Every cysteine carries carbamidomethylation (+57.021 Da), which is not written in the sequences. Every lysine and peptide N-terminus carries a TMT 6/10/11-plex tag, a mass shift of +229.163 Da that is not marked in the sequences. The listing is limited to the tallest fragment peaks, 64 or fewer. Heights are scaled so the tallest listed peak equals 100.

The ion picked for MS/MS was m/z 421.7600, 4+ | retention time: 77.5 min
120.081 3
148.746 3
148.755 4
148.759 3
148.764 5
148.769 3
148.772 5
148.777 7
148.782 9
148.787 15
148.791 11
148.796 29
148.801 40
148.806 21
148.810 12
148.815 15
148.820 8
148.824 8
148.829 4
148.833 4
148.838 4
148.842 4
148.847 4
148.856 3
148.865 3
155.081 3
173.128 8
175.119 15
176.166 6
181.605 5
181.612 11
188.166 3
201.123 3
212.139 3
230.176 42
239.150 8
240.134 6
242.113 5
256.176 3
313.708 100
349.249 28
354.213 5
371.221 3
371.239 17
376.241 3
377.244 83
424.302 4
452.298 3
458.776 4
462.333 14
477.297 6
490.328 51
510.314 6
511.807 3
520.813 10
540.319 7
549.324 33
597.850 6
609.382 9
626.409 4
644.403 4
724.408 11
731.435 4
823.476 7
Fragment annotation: [(175.12, "y1"), (371.24, "y3"), (626.41, "y5"), (313.71, "y5^2+"), (371.22, "y6^2+"), (477.30, "y8^2+"), (520.81, "y9^2+"), (549.32, "y10^2+"), (597.85, "y11^2+"), (256.18, "y2-H2O"), (354.21, "y3-NH3"), (510.31, "y4-NH3"), (609.38, "y5-NH3"), (724.41, "y6-NH3"), (823.48, "y7-NH3"), (511.81, "y9-H2O^2+"), (540.32, "y10-H2O^2+"), (155.08, "internal PG"), (173.13, "internal SL-CO"), (201.12, "internal SL"), (242.11, "internal PGS"), (452.30, "internal VRPV"), (120.08, "immonium F")]
Peptide call: FLPGSLVDVRPVR (firm)
PTMs: only the fixed ones | Chemical formula: C75[13C]4H131N20[15N]O19 | Calculated mass: 1683.0035 Da | Share of listed intensity explained: 35% | Bonds covered: 8 of 12 | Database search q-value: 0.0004 | Source protein: Small ribosomal subunit protein bS1 (rpsA, P0AG69) | Measured neutral mass: 1683.011 Da | Residues the ladder does not order: F1-L2, L6-V7, V9-R10, P11-V12

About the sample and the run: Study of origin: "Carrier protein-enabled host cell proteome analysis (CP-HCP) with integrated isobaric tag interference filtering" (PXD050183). The sample was sourced from Escherichia coli. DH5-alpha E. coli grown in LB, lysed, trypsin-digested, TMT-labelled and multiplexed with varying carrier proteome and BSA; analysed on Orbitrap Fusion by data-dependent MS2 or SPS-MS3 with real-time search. Sample conditions: strain: DH5-alpha; material: cell lysate digest; medium: LB broth. Digestion of the proteins employed trypsin. Instrument: Orbitrap Fusion, HCD.